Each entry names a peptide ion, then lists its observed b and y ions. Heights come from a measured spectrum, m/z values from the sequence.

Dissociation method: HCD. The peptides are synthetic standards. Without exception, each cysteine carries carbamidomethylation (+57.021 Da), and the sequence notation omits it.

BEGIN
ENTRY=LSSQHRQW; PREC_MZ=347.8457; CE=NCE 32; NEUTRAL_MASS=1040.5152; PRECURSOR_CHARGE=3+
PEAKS
  201.123 | 20 b2+
  205.097 | 90 y1+
  277.140 | 150 b5++
  313.662 | 230 y4++
  333.156 | 20 y2+
  377.691 | 30 y5++
  421.207 | 140 y6++
  464.723 | 160 y7++
  489.257 | 500 y3+
  626.316 | 999 y4+
  754.374 | 280 y5+
  841.406 | 40 y6+
END

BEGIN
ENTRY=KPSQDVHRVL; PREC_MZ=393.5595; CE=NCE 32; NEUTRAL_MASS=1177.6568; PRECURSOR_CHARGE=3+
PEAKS
  132.102 | 236 y1+
  157.097 | 326 b3++
  226.155 | 101 b2+
  231.170 | 79 y2+
  262.669 | 438 y4++
  312.203 | 213 y5++
  328.174 | 79 b6++
  387.271 | 505 y3+
  433.746 | 79 y7++
  477.262 | 359 y8++
  524.330 | 999 y4+
  525.788 | 370 y9++
  556.273 | 224 b5+
  623.399 | 516 y5+
  738.426 | 584 y6+
  866.484 | 314 y7+
  953.516 | 786 y8+
END

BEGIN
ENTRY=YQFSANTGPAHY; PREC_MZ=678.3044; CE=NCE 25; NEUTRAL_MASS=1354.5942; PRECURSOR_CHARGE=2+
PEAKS
  182.081 | 10 y1+
  292.129 | 699 b2+
  319.140 | 50 y2+
  439.198 | 100 b3+
  487.230 | 70 y4+
  526.230 | 20 b4+
  532.743 | 40 y10++
  544.251 | 130 y5+
  587.767 | 100 b11++
  596.773 | 50 y11++
  597.267 | 30 b5+
  645.299 | 100 y6+
  711.310 | 10 b6+
  759.342 | 150 y7+
  812.357 | 30 b7+
  830.379 | 140 y8+
  917.411 | 390 y9+
  1064.480 | 999 y10+
END

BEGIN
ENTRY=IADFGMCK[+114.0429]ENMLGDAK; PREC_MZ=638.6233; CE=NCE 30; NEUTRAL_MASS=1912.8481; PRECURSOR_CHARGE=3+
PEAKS
  147.113 | 529 y1+
  185.128 | 999 b2+
  218.150 | 879 y2+
  300.155 | 490 b3+
  390.198 | 949 y4+
  503.282 | 639 y5+
  634.323 | 280 y6+
  640.292 | 440 y10++
  705.812 | 370 y11++
  734.323 | 659 y12++
  748.366 | 519 y7+
  807.857 | 599 y13++
  865.371 | 450 y14++
  877.408 | 539 y8+
  900.889 | 689 y15++
  1119.546 | 380 y9+
  1279.577 | 210 y10+
END

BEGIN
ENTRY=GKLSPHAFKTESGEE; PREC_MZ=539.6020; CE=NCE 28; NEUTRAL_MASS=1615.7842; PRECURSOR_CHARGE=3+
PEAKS
  148.060 | 999 y1+
  186.124 | 629 b2+
  277.103 | 50 y2+
  299.208 | 130 b3+
  310.679 | 539 b6++
  334.124 | 30 y3+
  346.198 | 200 b7++
  386.240 | 100 b4+
  419.732 | 30 b8++
  421.157 | 40 y4+
  483.293 | 40 b5+
  483.780 | 20 b9++
  499.227 | 10 y9++
  567.757 | 190 y10++
  598.825 | 70 b11++
  616.283 | 380 y11++
  620.352 | 70 b6+
  642.341 | 60 b12++
  659.799 | 180 y12++
  670.852 | 130 b13++
  691.389 | 30 b7+
  716.341 | 659 y13++
  735.373 | 440 b14++
  779.342 | 60 y7+
  838.457 | 30 b8+
  926.410 | 110 y8+
  997.447 | 140 y9+
  1134.506 | 10 y10+
END

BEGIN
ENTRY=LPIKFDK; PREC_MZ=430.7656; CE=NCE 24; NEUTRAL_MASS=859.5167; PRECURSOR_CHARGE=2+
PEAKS
  147.113 | 50 y1+
  211.144 | 80 b2+
  324.228 | 10 b3+
  325.697 | 20 y5++
  374.224 | 999 y6++
  409.208 | 40 y3+
  537.303 | 70 y4+
  650.387 | 160 y5+
  714.419 | 40 b6+
  747.440 | 280 y6+
END

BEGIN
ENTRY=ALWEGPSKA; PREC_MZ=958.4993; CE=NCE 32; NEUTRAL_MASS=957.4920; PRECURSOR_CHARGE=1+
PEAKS
  185.128 | 120 b2+
  218.150 | 210 y2+
  371.208 | 80 b3+
  402.235 | 509 y4+
  459.256 | 999 y5+
  500.250 | 80 b4+
  557.272 | 190 b5+
  588.299 | 310 y6+
  774.378 | 340 y7+
  869.452 | 110 b8+
  887.462 | 130 y8+
END

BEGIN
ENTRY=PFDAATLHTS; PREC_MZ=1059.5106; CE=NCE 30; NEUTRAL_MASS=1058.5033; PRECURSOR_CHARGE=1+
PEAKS
  245.128 | 144 b2+
  344.156 | 999 y3+
  360.155 | 795 b3+
  431.193 | 493 b4+
  457.241 | 253 y4+
  502.230 | 626 b5+
  558.288 | 301 y5+
  603.277 | 662 b6+
  629.325 | 132 y6+
  700.362 | 229 y7+
  716.361 | 313 b7+
  853.420 | 915 b8+
  954.468 | 470 b9+
END

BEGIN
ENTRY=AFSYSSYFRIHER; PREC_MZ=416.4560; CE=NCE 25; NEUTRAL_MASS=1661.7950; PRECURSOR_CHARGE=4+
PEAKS
  175.119 | 30 y1+
  219.113 | 60 b2+
  398.872 | 10 y9+++
  429.241 | 80 y6++
  441.220 | 10 y3+
  453.226 | 20 y10+++
  482.237 | 10 y11+++
  510.772 | 90 y7++
  554.288 | 190 y8++
  597.804 | 999 y9++
  679.336 | 150 y10++
  680.328 | 40 b11++
  722.852 | 80 y11++
END

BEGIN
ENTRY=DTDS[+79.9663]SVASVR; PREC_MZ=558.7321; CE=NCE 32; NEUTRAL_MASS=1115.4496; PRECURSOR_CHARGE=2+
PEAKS
  175.119 | 310 y1+
  217.082 | 270 b2+
  274.187 | 110 y2+
  332.109 | 50 b3+
  361.219 | 350 y3+
  432.257 | 999 y4+
  531.325 | 390 y5+
  618.357 | 250 y6+
  785.355 | 130 y7+
  900.382 | 70 y8+
END

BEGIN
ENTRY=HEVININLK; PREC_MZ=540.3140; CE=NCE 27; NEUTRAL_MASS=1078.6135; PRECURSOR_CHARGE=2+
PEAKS
  147.113 | 220 y1+
  260.197 | 190 y2+
  267.109 | 899 b2+
  297.156 | 20 b5++
  353.698 | 60 b6++
  366.177 | 210 b3+
  374.240 | 140 y3+
  410.719 | 80 b7++
  467.261 | 50 b8++
  479.261 | 130 b4+
  487.324 | 50 y4+
  593.304 | 230 b5+
  601.367 | 160 y5+
  706.388 | 220 b6+
  714.451 | 330 y6+
  813.519 | 999 y7+
  820.431 | 350 b7+
  933.515 | 160 b8+
  942.562 | 649 y8+
END

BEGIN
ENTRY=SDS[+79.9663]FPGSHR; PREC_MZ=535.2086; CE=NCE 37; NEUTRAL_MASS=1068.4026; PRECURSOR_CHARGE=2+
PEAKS
  175.119 | 180 y1+
  203.066 | 70 b2+
  277.146 | 240 y5++
  312.178 | 30 y2+
  350.680 | 20 y6++
  370.065 | 30 b3+
  399.210 | 30 y3+
  456.231 | 160 y4+
  553.284 | 999 y5+
  700.353 | 90 y6+
END

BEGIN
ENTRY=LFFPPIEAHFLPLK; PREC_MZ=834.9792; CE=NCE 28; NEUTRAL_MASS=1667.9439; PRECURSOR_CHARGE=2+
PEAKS
  147.113 | 20 y1+
  261.160 | 190 b2+
  357.250 | 90 y3+
  408.228 | 40 b3+
  470.334 | 20 y4+
  505.281 | 10 b4+
  582.842 | 50 y10++
  631.369 | 999 y11++
  704.903 | 190 y12++
  754.461 | 10 y6+
  825.498 | 20 y7+
  954.541 | 20 y8+
  1052.556 | 10 b9+
  1164.678 | 150 y10+
  1261.730 | 220 y11+
  1312.709 | 30 b11+
  1408.799 | 30 y12+
END

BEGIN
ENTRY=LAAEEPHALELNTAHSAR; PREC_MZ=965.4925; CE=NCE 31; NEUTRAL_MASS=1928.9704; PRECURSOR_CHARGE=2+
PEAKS
  175.119 | 100 y1+
  185.128 | 190 b2+
  246.156 | 60 y2+
  256.166 | 160 b3+
  333.188 | 130 y3+
  385.208 | 110 b4+
  470.247 | 140 y4+
  514.251 | 100 b5+
  541.284 | 110 y5+
  591.815 | 40 y11++
  642.332 | 120 y6+
  660.344 | 320 y12++
  708.871 | 999 y13++
  748.362 | 120 b7+
  756.375 | 250 y7+
  773.392 | 100 y14++
  819.400 | 190 b8+
  837.913 | 50 y15++
  869.459 | 350 y8+
  873.432 | 190 y16++
  908.950 | 130 y17++
  932.484 | 110 b9+
  998.501 | 509 y9+
  1061.526 | 100 b10+
  1111.585 | 699 y10+
  1174.610 | 40 b11+
  1182.623 | 719 y11+
  1319.682 | 210 y12+
  1416.734 | 849 y13+
  1545.777 | 80 y14+
END